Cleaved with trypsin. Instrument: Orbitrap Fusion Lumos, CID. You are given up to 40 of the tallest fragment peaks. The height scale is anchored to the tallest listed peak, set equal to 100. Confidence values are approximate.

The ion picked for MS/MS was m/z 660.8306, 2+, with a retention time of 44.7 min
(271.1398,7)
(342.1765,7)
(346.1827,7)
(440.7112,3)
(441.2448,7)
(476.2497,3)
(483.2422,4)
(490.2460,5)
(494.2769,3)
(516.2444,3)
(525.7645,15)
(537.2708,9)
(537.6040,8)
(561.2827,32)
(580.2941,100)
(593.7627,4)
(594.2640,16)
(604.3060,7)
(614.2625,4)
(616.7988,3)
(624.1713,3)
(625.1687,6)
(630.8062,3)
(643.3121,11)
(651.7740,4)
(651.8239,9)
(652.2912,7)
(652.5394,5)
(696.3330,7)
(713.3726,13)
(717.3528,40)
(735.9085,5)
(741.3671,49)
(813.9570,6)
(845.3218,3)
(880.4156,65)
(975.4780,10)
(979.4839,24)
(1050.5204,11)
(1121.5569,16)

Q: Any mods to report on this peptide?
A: The answer is no.

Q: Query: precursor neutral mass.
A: Computed: 1319.647 Da. Method: (m/z − 1.00728) × 2.

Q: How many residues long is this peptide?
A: Residues: 13.

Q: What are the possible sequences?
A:
- AQAAVYHPHGGGR - 0.99

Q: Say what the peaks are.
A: 271.1398 [b3], 342.1765 [b4], 346.1827 [y4], 440.7112 [y8++], 441.2448 [b5], 483.2422 [y5], 490.2460 [y9++], 525.7645 [y10++], 561.2827 [y11++], 580.2941 [y6], 604.3060 [b6], 616.7988 [y12-NH3++], 651.8239 [prec-H2O++], 713.3726 [a7], 717.3528 [y7], 741.3671 [b7], 880.4156 [y8], 975.4780 [b9], 979.4839 [y9], 1050.5204 [y10], 1121.5569 [y11]

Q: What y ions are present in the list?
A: y4, y5, y6, y7, y8, y9, y10 and y11.